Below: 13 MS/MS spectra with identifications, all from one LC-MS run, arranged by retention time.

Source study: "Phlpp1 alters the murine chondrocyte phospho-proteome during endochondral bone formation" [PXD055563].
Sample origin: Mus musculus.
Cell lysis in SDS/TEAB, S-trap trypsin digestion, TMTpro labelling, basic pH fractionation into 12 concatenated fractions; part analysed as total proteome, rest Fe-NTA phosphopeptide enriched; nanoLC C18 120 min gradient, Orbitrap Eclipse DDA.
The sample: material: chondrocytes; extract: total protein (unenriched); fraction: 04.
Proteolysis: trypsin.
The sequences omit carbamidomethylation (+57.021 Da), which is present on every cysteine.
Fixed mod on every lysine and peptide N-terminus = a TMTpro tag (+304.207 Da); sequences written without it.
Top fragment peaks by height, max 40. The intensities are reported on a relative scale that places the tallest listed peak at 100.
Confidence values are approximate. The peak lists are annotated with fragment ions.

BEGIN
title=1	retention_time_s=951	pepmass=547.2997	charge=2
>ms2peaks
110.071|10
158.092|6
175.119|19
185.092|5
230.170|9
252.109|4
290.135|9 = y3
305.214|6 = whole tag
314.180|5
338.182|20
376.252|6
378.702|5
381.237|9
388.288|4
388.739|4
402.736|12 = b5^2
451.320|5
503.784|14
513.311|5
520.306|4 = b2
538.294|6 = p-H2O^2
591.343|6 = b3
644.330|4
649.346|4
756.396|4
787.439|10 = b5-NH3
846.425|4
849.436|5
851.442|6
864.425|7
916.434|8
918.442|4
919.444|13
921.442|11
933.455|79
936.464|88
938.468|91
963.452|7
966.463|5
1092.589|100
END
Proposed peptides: {"SQAGRPSS": "85%", "other": "15%"}
Chemical formula: C38[13C]7H77N13[15N]2O16; Source protein: tRNA endonuclease ANKZF1 (Ankzf1, Q80UU1); Measured neutral mass: 1092.585 Da; Order not shown by the fragments: S1-Q2, G4-R5, P6-S8

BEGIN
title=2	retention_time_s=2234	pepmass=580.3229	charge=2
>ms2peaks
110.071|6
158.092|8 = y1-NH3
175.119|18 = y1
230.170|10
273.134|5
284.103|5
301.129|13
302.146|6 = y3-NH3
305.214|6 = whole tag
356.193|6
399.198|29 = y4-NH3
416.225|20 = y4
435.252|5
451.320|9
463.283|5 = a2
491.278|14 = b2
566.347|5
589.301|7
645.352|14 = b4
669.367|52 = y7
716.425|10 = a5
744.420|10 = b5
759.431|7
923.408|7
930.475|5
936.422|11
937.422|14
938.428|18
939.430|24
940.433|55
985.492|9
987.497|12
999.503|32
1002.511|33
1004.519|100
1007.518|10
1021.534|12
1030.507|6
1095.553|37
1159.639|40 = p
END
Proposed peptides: {"GEPGVPGSR": "99%"}
Chemical formula: C43[13C]7H83N13[15N]2O16; Source protein: Collagen alpha-1(IX) chain (Col9a1, Q05722); Measured neutral mass: 1158.631 Da; Order not shown by the fragments: G1-E2, P3-G4, P6-S8

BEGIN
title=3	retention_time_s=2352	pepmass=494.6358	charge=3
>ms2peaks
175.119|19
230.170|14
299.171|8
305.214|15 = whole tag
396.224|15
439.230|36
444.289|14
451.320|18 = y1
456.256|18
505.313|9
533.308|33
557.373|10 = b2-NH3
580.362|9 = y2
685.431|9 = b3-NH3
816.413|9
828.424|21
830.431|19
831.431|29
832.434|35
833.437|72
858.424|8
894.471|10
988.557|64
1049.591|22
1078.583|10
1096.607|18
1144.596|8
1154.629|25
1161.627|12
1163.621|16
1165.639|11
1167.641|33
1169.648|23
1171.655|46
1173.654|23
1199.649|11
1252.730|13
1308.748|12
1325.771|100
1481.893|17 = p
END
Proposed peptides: {"RLQAEEK": "85%", "other": "15%"}
Chemical formula: C52[13C]14H114N14[15N]4O19; Source protein: Plectin (Plec, Q9QXS1); Measured neutral mass: 1480.886 Da; Order not shown by the fragments: R1-E5

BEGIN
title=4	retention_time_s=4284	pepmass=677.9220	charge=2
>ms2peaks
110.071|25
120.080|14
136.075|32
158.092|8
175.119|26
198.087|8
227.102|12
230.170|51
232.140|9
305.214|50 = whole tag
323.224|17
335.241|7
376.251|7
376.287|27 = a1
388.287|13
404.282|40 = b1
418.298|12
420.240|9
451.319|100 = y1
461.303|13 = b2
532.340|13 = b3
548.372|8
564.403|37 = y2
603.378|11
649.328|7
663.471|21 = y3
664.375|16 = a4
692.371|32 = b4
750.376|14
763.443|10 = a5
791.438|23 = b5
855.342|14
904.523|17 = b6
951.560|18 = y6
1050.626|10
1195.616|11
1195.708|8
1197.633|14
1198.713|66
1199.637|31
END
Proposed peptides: {"VGACVLK": "99%"}
Chemical formula: C48[13C]14H109N11[15N]4O15S; Source protein: Prostamide/prostaglandin F synthase (Prxl2b, Q9DB60); Measured neutral mass: 1353.829 Da; Order not shown by the fragments: none

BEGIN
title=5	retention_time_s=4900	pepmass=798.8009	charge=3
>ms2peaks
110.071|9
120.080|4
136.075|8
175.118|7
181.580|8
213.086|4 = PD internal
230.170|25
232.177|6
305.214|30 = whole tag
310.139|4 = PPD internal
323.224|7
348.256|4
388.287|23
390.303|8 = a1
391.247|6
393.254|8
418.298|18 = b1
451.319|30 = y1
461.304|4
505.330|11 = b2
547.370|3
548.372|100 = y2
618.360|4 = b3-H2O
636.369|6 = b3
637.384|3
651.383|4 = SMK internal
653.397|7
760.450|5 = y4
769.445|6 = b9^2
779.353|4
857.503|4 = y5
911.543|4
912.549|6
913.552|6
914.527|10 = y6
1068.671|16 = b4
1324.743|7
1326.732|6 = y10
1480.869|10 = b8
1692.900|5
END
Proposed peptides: {"LSMKPLSDGPPDPK": "99%"}
Chemical formula: C89[13C]21H183N19[15N]6O30S; Source protein: Brefeldin A-inhibited guanine nucleotide-exchange protein 1 (Arfgef1, G3X9K3); Measured neutral mass: 2393.381 Da; Order not shown by the fragments: P5-D8, P11-D12

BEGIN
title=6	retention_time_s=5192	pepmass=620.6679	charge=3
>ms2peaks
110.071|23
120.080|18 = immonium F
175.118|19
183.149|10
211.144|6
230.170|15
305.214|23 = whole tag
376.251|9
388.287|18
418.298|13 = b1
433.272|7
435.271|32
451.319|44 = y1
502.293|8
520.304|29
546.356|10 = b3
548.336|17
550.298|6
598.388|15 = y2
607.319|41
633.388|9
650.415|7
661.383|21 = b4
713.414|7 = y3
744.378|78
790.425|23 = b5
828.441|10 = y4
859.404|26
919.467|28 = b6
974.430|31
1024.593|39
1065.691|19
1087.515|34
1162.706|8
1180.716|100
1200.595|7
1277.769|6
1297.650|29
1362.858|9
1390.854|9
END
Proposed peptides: {"IGADEEIDDFK": "99%"}
Chemical formula: C70[13C]14H132N14[15N]4O28; Source protein: Peptidyl-prolyl cis-trans isomerase-like 4 (Ppil4, Q9CXG3); Measured neutral mass: 1858.982 Da; Order not shown by the fragments: G2-A3
Further peaks fit a co-eluting peptide: AGSLKDPLLDDHGDFIR, charge 4, m/z 620.10; its peaks: y1 = 175.118 | b2 = 433.272 | y3 = 435.271 | b3 = 520.304 | y4 = 550.298 | y5 = 607.319 | b4 = 633.388 | y6 = 744.378 | y7 = 859.404 | y8 = 974.430 | b5 = 1065.691 | y9 = 1087.515 | b6 = 1180.716 | y10 = 1200.595 | b7 = 1277.769 | y11 = 1297.650 | b8 = 1390.854

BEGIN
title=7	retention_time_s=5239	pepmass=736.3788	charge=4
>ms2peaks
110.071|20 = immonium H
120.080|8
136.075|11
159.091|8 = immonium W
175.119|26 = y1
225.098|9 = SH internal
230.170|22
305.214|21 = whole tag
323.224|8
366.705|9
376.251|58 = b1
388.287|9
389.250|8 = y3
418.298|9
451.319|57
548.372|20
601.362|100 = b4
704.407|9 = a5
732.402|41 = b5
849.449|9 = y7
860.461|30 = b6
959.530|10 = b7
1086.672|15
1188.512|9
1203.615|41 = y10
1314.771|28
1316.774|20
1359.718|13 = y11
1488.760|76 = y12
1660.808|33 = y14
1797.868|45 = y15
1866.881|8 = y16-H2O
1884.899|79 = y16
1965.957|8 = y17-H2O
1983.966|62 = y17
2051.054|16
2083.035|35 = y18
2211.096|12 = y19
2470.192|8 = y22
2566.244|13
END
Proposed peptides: {"APAGMQVVSHGDERPAWLMSETLR": "99%"}
Chemical formula: C121[13C]7H205N35[15N]2O38S2; Measured neutral mass: 2941.486 Da; Order not shown by the fragments: A3-G4, G11-D12, P15-W17, L18-E21, T22-L23

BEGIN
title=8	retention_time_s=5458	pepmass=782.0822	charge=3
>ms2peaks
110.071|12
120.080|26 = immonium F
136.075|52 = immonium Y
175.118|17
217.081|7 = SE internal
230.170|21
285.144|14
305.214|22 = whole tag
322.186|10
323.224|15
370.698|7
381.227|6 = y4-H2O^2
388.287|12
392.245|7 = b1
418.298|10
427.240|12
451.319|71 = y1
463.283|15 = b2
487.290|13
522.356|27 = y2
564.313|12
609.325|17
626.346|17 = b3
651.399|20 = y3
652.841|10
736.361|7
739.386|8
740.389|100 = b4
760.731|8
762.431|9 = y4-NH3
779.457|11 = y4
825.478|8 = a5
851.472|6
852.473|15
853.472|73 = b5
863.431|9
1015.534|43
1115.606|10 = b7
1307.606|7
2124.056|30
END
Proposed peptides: {"SAYNIYVSESFQEAK": "99%"}
Chemical formula: C94[13C]14H164N20[15N]4O33; Source protein: Transcription factor A, mitochondrial (Tfam, P40630); Measured neutral mass: 2343.225 Da; Order not shown by the fragments: Y6-V7, S8-F11

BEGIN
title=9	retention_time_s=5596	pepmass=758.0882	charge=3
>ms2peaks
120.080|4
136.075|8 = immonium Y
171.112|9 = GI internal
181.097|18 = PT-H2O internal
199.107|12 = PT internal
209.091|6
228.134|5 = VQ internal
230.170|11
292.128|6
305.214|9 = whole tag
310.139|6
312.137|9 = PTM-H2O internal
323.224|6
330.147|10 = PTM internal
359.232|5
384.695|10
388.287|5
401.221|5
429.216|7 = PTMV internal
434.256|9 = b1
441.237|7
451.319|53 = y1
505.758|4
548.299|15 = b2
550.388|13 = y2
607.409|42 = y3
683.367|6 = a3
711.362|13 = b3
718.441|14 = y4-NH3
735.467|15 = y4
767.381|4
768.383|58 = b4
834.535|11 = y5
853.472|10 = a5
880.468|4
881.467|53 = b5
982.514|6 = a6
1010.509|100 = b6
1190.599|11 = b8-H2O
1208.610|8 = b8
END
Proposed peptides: {"ENYGIEPTMVVQGVK": "99%"}
Chemical formula: C89[13C]14H168N20[15N]4O30S; Source protein: Ubiquitin-like modifier-activating enzyme 6 (Uba6, Q8C7R4); Measured neutral mass: 2271.243 Da; Order not shown by the fragments: P7-T8, M9-V10

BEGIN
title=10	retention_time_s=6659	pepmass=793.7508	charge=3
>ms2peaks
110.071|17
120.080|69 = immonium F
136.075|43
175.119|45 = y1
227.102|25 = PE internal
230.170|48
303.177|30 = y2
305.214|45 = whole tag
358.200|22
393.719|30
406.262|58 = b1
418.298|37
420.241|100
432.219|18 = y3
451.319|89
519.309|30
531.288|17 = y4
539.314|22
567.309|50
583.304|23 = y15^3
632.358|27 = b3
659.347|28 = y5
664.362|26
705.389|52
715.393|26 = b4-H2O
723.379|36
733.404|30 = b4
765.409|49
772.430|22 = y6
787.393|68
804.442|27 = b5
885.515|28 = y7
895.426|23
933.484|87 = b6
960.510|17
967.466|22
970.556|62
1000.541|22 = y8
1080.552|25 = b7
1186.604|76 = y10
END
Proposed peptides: {"TPETAEFLGEDLLQVEQR": "99%"}
Chemical formula: C98[13C]7H168N24[15N]2O36; Source protein: SH3 domain-binding protein 1 (Sh3bp1, P55194); Measured neutral mass: 2378.231 Da; Order not shown by the fragments: P2-E3, G9-E10

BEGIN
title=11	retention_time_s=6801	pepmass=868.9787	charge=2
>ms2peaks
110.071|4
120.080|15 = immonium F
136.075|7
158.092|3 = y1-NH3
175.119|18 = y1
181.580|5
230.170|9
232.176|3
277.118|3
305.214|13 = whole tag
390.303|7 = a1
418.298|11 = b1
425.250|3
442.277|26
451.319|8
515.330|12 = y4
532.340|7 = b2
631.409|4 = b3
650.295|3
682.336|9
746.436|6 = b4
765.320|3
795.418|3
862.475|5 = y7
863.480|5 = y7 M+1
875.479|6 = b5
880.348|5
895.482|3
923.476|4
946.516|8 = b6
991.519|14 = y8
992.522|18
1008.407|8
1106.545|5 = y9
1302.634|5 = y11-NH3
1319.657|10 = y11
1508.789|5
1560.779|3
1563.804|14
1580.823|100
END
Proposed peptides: {"LNVDEAFEQLVR": "99%"}
Chemical formula: C71[13C]7H126N18[15N]2O24; Source protein: Ras-related protein R-Ras (Rras, P10833); Measured neutral mass: 1735.943 Da; Order not shown by the fragments: F7-E8, Q9-V11

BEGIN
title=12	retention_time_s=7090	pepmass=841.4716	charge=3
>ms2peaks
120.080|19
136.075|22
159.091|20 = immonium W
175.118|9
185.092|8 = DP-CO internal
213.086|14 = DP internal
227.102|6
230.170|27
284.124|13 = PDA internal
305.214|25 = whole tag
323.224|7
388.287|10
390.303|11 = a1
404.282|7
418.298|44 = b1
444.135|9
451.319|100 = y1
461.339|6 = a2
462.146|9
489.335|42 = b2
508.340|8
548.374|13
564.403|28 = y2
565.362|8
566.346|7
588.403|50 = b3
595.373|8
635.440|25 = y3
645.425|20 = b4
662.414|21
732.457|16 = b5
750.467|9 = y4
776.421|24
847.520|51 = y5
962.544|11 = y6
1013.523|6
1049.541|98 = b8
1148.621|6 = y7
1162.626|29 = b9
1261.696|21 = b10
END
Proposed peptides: {"IAVGSDSDLVIWDPDALK": "99%"}
Chemical formula: C102[13C]14H186N22[15N]4O35; Source protein: Dihydropyrimidinase-related protein 3 (Dpysl3, Q62188); Measured neutral mass: 2521.393 Da; Order not shown by the fragments: D6-D8

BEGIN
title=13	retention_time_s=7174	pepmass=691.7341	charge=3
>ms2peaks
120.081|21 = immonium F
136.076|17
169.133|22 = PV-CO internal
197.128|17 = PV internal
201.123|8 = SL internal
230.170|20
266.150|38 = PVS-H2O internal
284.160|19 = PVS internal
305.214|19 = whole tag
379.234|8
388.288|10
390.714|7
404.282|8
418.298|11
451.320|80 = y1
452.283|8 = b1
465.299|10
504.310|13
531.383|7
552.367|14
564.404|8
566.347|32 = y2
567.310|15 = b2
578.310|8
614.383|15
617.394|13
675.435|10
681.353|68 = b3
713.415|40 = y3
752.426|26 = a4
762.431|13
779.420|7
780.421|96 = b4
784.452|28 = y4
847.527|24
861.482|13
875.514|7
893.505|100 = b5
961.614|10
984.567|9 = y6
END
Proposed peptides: {"FDNVLPVSLAFDK": "99%"}
Chemical formula: C85[13C]14H155N17[15N]4O26; Source protein: Ubiquitin-like modifier-activating enzyme ATG7 (Atg7, Q9D906); Measured neutral mass: 2072.180 Da; Order not shown by the fragments: P6-V7, S8-L9